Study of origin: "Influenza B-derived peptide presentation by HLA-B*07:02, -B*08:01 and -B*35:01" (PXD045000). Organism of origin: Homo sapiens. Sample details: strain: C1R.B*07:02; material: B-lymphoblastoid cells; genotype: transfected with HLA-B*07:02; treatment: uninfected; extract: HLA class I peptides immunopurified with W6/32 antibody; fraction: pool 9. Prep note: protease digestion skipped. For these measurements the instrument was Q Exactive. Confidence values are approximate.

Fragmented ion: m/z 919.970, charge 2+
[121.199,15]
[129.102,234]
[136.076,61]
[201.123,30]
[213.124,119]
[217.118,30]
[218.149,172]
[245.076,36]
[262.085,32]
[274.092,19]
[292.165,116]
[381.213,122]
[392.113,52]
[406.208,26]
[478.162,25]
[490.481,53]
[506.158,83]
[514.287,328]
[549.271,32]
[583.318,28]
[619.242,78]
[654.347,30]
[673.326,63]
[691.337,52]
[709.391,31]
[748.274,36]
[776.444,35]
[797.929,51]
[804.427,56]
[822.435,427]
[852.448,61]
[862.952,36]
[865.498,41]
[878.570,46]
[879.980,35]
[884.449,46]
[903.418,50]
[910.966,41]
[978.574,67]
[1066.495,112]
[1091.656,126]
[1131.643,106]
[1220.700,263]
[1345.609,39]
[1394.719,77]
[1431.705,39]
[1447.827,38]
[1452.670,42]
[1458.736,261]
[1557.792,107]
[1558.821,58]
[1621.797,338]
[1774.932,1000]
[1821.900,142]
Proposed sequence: DEM(ox)NIEIIRNTLYKA
Est. probability: 99%
Mods: oxidation on M3
Formula: C79H131N21O27S
Bonds covered: 11 of 14
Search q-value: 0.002
From protein: V-type proton ATPase subunit d 1 (ATP6V0D1, P61421)
Observed mass: 1837.925 Da
What each peak is: 218.149 y2; 381.213 y3; 709.391 y6; 865.498 y7; 978.574 y8; 1091.656 y9; 1220.700 y10; 1447.827 y12; 797.929 y13++; 245.076 b2; 392.113 b3; 506.158 b4; 619.242 b5; 748.274 b6; 673.326 b11++; 1458.736 b12; 1621.797 b13; 201.123 y2-NH3; 1557.792 b13-CH4SO; 478.162 a4; 910.966 precursor-H2O++; 136.076 immonium Y